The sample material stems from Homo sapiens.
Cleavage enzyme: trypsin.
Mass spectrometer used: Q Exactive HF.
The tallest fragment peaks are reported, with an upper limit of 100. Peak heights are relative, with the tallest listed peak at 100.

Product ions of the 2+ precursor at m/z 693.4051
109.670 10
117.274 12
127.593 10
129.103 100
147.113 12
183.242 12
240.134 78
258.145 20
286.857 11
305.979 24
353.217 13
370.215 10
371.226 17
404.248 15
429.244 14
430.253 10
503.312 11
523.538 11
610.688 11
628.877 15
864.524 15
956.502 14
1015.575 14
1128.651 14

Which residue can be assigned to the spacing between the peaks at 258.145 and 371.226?
The gap amounts to 113.081; the matching residue is leucine or isoleucine (L/I) at residue mass 113.084.

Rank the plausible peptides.
- EKLEQAAIVKEK 99%

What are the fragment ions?
147.113,y1
404.248,y3
503.312,y4
1015.575,y9
1128.651,y10
628.877,y11^2+
258.145,b2
371.226,b3
129.103,y1-H2O
240.134,b2-H2O
353.217,b3-H2O

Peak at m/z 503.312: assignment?
The peak at m/z 503.312 is y4: the last 4 residues (VKEK), charge 1+.

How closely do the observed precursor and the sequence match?
The deviation from the calculated m/z of 693.4036 is +2.2 ppm.

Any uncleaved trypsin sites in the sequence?
2, after K2 and K10.

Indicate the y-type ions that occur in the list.
y1, y3, y4, y9, y10 and y11.